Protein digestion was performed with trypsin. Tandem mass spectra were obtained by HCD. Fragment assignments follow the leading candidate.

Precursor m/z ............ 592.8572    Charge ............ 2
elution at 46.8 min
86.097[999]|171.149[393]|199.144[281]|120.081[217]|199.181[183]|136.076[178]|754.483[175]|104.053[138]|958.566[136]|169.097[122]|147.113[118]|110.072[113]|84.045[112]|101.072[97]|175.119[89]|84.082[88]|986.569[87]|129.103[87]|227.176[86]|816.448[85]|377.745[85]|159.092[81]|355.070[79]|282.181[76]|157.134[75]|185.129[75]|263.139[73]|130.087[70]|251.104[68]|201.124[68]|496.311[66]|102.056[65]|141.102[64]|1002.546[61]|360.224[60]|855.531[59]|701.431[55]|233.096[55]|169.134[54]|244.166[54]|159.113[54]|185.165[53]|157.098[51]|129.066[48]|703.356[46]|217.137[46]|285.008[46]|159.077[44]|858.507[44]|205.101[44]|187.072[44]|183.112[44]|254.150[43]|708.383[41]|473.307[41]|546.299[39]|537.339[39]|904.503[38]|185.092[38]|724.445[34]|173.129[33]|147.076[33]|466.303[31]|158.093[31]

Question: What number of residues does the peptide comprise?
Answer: 12 residues in total.

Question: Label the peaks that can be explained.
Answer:
m/z 147.113: y1
m/z 360.224: y4
m/z 473.307: y5
m/z 754.483: y8
m/z 377.745: y8^2
m/z 855.531: y9
m/z 986.569: y10
m/z 199.144: b2
m/z 129.103: y1-H2O
m/z 130.087: y1-NH3
m/z 201.124: y2-NH3
m/z 171.149: a2
m/z 141.102: internal-PA-CO
m/z 157.134: internal-AL-CO
m/z 169.097: internal-PA
m/z 185.129: internal-AL
m/z 199.181: internal-LL-CO
m/z 205.101: internal-MT-CO
m/z 227.176: internal-LL
m/z 233.096: internal-MT
m/z 282.181: internal-PAL
m/z 466.303: internal-PALLA
m/z 537.339: internal-PALLAA
m/z 84.082: Imm-K-NH3
m/z 86.097: Imm-L/I
m/z 104.053: Imm-M

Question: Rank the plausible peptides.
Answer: VVMTPALLAAAK
Estimated probability: 99%

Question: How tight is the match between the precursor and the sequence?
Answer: The theoretical m/z is 592.8572, which gives an error of 0.0 ppm.

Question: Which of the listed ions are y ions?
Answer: y1, y4, y5, y8, y9 and y10.

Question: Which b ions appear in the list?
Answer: b2.